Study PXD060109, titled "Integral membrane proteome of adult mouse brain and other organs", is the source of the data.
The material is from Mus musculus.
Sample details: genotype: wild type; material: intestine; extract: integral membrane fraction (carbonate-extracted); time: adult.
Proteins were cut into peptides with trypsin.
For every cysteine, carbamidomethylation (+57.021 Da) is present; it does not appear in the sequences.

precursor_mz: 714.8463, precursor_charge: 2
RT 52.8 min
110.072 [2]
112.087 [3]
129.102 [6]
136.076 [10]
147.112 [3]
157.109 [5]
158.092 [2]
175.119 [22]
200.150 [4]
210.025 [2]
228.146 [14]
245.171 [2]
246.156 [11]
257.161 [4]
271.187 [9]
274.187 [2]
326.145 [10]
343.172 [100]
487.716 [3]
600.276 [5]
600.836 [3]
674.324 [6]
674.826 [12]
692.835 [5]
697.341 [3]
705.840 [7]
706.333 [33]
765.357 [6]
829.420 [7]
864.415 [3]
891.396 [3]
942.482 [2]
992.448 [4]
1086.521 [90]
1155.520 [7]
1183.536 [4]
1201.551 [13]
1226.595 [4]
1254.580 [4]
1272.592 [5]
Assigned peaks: 175.119 y1 +R, 274.187 y2 +V, 829.420 y6, 1086.521 y9 +GAE, 1201.551 y10 +N[Deamidated], 1272.592 y11 +A, 228.146 b2 +RA, 343.172 b3 +N[Deamidated], 600.276 b6 +GAE, 891.396 b8 +YQ, 992.448 b9 +T, 1155.520 b10 +Y, 1254.580 b11 +V, 157.109 y1-H2O, 158.092 y1-NH3, 257.161 y2-NH3, 1183.536 y10-H2O, 326.145 b3-NH3, 487.716 b9-H2O++, 200.150 a2, 705.840 prec-H2O++, 706.333 prec-NH3++, 112.087 immonium R-NH3, 136.076 immonium Y
Top hit: RAN[Deamidated]GAEYQTYVR 0.99
Molecular formula: C61H93N19O21
Error: -0.9 ppm
Stretches of unproven order: G4-E6, Y7-Q8